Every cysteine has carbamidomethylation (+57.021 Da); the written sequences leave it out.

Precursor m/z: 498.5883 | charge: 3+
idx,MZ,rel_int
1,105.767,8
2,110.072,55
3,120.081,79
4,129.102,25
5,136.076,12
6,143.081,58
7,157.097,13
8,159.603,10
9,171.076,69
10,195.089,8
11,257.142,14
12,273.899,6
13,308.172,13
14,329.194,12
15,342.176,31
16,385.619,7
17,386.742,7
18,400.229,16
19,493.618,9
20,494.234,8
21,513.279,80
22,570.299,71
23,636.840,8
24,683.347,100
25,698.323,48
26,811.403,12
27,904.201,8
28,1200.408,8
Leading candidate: QGGPLMVIVEYCK
Chance of being right: 60%
Precursor neutral mass: 1492.743 Da
Peak identities: {"y5": 698.323, "y6": 811.403, "b7": 683.347, "y1-H2O": 129.102, "imm Y": 136.076}

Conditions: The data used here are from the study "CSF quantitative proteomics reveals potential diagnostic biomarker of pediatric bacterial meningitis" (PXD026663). Source species: Homo sapiens. The sample: material: cerebrospinal fluid. Proteins were subjected to digestion with trypsin. The instrument was Q Exactive. Fragments with a clear isotope pattern were recalculated as singly charged ions.